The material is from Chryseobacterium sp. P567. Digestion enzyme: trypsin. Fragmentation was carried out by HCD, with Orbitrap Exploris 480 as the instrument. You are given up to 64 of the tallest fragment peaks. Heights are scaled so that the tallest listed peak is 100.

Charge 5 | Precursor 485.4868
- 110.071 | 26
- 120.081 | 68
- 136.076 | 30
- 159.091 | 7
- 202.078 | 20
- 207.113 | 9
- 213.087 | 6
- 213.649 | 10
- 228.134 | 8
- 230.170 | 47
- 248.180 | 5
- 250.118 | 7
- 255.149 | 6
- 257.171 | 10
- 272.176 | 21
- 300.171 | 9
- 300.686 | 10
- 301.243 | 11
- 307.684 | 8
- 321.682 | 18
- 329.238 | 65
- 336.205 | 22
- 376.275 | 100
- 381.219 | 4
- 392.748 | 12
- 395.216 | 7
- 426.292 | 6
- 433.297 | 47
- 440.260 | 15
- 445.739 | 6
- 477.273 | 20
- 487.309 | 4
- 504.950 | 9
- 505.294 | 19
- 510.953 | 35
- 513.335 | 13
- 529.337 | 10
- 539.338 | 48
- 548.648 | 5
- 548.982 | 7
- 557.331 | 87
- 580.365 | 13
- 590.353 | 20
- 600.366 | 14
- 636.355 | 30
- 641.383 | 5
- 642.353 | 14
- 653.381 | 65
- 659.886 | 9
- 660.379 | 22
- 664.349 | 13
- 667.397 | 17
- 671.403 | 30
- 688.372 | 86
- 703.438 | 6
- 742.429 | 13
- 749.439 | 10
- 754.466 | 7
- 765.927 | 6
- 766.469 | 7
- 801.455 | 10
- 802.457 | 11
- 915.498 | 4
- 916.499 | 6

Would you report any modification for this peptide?
Yes. To be listed: a TMT 6/10/11-plex tag on the N-terminus, a TMT 6/10/11-plex tag on K7 and a TMT 6/10/11-plex tag on K15.

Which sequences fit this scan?
(+229.16)-FQHFTAK(+229.16)PDIISFGK(+229.16)
Match confidence: almost certain, 99%

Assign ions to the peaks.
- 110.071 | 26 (immonium H)
- 120.081 | 68 (immonium F)
- 136.076 | 30 (?)
- 159.091 | 7 (?)
- 202.078 | 20 (?)
- 207.113 | 9 (?)
- 213.087 | 6 (?)
- 213.649 | 10 (?)
- 228.134 | 8 (?)
- 230.170 | 47 (whole tag)
- 248.180 | 5 (?)
- 250.118 | 7 (?)
- 255.149 | 6 (?)
- 257.171 | 10 (?)
- 272.176 | 21 (?)
- 300.171 | 9 (?)
- 300.686 | 10 (?)
- 301.243 | 11 (?)
- 307.684 | 8 (?)
- 321.682 | 18 (b3 2+)
- 329.238 | 65 (?)
- 336.205 | 22 (?)
- 376.275 | 100 (y1)
- 381.219 | 4 (?)
- 392.748 | 12 (?)
- 395.216 | 7 (b4 2+)
- 426.292 | 6 (?)
- 433.297 | 47 (y2)
- 440.260 | 15 (b7 3+)
- 445.739 | 6 (b5 2+)
- 477.273 | 20 (?)
- 487.309 | 4 (?)
- 504.950 | 9 (?)
- 505.294 | 19 (b2)
- 510.953 | 35 (b9 3+)
- 513.335 | 13 (?)
- 529.337 | 10 (?)
- 539.338 | 48 (?)
- 548.648 | 5 (b10 3+)
- 548.982 | 7 (b10 3+ 13C)
- 557.331 | 87 (?)
- 580.365 | 13 (y3)
- 590.353 | 20 (?)
- 600.366 | 14 (?)
- 636.355 | 30 (?)
- 641.383 | 5 (int(AK(+229.16)PD))
- 642.353 | 14 (b3)
- 653.381 | 65 (?)
- 659.886 | 9 (b7 2+)
- 660.379 | 22 (?)
- 664.349 | 13 (?)
- 667.397 | 17 (y4)
- 671.403 | 30 (?)
- 688.372 | 86 (?)
- 703.438 | 6 (?)
- 742.429 | 13 (?)
- 749.439 | 10 (?)
- 754.466 | 7 (?)
- 765.927 | 6 (b9 2+)
- 766.469 | 7 (?)
- 801.455 | 10 (?)
- 802.457 | 11 (?)
- 915.498 | 4 (?)
- 916.499 | 6 (?)

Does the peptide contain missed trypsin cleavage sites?
Zero.

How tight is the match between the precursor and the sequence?
From the calculated m/z, 485.4869, an error of -0.2 ppm follows.

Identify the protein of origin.
L-lysine-epsilon aminotransferase (EG352_02385, A0AAD0YTL4, Chryseobacterium indologenes), residues 278 to 292; it is shared, with other genes numbering 2.

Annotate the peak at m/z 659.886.
The peak at m/z 659.886 is b7 2+: the first 7 residues (FQHFTAK), charge 2+.